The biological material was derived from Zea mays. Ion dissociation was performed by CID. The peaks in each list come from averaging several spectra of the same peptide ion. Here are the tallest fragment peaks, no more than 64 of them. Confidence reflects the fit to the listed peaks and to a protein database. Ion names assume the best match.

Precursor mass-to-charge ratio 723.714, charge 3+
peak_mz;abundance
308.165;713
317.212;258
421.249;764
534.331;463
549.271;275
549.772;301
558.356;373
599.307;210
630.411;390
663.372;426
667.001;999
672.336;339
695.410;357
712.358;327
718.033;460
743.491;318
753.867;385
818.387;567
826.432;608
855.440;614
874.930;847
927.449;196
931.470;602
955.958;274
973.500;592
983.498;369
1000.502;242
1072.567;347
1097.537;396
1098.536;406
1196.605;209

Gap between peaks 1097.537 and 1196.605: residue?
Taking the difference yields 99.068, in agreement with valine (V), residue mass 99.068.

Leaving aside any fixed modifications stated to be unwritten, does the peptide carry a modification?
Yes. Reportable: carbamidomethylation on C12.

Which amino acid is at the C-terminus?
The residue is lysine (K).

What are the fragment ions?
y(3) +GIK = 317.212 | y(5) +QL = 558.356 | y(6) +H = 695.410 | y(7) +C(cam) = 855.440 | y(8) +Q = 983.498 | y(9) +N = 1097.537 | y(9)^2 = 549.271 | y(10) +V = 1196.605 | y(11)^2 +F = 672.336 | y(12)^2 +Y = 753.867 | y(13)^2 +E = 818.387 | y(14)^2 +L = 874.930 | y(15)^2 +L = 931.470 | y(16)^3 +H = 667.001 | b(3) +GLH = 308.165 | b(4) +L = 421.249 | b(5) +L = 534.331 | b(6) +E = 663.372 | b(7) +Y = 826.432 | b(8) +F = 973.500 | b(9) +V = 1072.567 | parent-NH3^3 = 718.033 | y(9)^2 13C = 549.772 | y(9) 13C = 1098.536

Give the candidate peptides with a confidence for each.
  GLHLLEYFVNQC(cam)HQLGIK, secure